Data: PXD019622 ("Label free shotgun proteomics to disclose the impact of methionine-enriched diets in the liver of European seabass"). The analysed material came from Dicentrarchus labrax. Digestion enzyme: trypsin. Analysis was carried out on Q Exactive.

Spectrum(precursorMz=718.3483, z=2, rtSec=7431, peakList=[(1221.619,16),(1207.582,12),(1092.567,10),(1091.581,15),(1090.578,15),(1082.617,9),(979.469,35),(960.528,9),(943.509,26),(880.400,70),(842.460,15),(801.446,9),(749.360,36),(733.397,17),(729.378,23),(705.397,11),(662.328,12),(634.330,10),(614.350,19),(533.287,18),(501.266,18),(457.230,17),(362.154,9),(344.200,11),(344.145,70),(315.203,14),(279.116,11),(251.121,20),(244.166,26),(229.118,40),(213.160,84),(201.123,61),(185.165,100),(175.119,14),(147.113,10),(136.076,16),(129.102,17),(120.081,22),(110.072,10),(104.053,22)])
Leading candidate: DIDLVMSEGLGMR
Confidence in the match: near certain, 99%
Close rivals: nothing close
Elemental formula: C59H102N16O21S2; Precursor error: -1.8 ppm; Intensity explained: 61%; Protein match: Crystallin, lambda 1 (cryl1, A0A8C4EZ84); Position in protein: 219-231; Taxon: Dicentrarchus labrax; Measured neutral mass: 1434.682 Da; Residues the ladder does not order: D1-I2, G9-M12
Peak annotations: 104.053 = immonium M, 175.119 = y1, 185.165 = internal LV-CO, 201.123 = a2, 213.160 = internal LV, 229.118 = b2, 344.145 = b3, 344.200 = internal LVM, 457.230 = b4, 533.287 = y5, 662.328 = y6, 749.360 = y7, 880.400 = y8, 979.469 = y9, 1207.582 = y11